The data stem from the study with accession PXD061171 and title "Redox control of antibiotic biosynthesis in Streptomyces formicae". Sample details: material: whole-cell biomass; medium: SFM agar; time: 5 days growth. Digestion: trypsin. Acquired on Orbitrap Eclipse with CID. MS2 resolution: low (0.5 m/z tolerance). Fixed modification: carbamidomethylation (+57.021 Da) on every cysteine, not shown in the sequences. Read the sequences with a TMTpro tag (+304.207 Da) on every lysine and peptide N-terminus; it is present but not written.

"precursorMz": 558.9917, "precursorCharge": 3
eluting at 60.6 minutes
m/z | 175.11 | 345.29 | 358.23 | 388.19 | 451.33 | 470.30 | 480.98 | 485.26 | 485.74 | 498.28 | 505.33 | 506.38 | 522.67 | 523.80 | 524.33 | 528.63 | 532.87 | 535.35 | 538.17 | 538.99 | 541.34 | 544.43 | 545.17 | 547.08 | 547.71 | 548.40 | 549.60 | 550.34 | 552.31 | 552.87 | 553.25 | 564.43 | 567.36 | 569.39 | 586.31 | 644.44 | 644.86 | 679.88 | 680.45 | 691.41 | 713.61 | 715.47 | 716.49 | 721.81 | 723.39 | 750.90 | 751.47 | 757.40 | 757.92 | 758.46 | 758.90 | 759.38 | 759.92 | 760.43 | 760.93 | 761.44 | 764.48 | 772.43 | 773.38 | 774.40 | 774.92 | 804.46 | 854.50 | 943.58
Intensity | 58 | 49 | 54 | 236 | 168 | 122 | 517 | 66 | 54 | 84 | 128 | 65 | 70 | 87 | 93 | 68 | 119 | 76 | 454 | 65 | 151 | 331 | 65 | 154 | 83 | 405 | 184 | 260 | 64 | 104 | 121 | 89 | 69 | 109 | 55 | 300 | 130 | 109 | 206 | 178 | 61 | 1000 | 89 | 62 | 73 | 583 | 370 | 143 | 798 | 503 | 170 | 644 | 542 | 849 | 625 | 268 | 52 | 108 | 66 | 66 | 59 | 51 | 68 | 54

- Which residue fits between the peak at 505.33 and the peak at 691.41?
  The residue matching the gap of 186.08 is tryptophan (W), residue mass 186.08.

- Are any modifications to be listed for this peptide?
  Nope.

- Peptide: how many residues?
  Residue count: 12.

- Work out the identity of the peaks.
  y(1) +R (175.11), y(4) +AAA (388.19), y(7)^2+ +PTE (358.23), b(2) +TV (505.33), b(3) +W (691.41), b(4) +I (804.46), b(5)^2+ +R (480.98), b(8)^2+ +PTE (644.44), b(9)^2+ +A (679.88), b(11)^2+ +AA (750.90), b(5)-NH3 (943.58), y(7) or b(10)^2+ (715.47), prec-H2O^3+ (553.25)

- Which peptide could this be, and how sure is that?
  TVWIRPTEAAAR
Confidence: confident, 98%

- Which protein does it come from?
  NTP pyrophosphohydrolase including oxidative damage repair enzyme (KY5_4336, A0A291QCZ6), residues 209 to 220.